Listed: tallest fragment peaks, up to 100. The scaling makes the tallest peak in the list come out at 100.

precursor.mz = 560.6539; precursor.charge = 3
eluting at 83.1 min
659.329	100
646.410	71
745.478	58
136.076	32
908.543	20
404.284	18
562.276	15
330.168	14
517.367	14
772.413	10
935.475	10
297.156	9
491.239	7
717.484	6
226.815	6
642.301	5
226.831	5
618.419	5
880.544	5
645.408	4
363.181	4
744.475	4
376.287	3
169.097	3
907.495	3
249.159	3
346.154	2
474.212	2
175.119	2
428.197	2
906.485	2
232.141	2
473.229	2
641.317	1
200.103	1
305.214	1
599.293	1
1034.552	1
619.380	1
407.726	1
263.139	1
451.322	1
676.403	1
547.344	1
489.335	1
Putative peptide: [TMTpro]-VLEVYLPAQMGR
Est. probability: 0.99
Could also be: nothing close
Chemical formula: C70[13C]7H127N17[15N]2O20S
Calculated mass: 1678.9401 Da
Precursor mass error: -0.1 ppm
Share of listed intensity explained: 92%
Bonds covered: 11 of 11
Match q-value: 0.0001
Organism: Bdellovibrio bacteriovorus
Neutral mass: 1678.940 Da
Residues the ladder does not order: none
Fragment annotation: {"immonium Y": 136.08, "internal PA": 169.10, "y1": 175.12, "internal AQ": 200.10, "y2": 232.14, "internal VY": 263.14, "internal PAQ": 297.16, "cleaved tag": 305.21, "y6²⁺": 330.17, "y3-NH3": 346.15, "y3": 363.18, "a1": 376.29, "b1": 404.28, "internal PAQM": 428.20, "y4-H2O": 473.23, "y4-NH3": 474.21, "y4": 491.24, "b2": 517.37, "y5": 562.28, "a3": 618.42, "y6-NH3": 642.30, "b3": 646.41, "y6": 659.33, "a4": 717.48, "b4": 745.48, "y7": 772.41, "a5": 880.54, "b5": 908.54, "y8": 935.48, "y9": 1034.55}

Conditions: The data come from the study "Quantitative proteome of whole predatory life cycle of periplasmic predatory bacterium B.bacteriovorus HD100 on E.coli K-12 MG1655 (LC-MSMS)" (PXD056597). Sample: Bdellovibrio bacteriovorus HD100. Digest: trypsin. The instrument used was Orbitrap Fusion Lumos.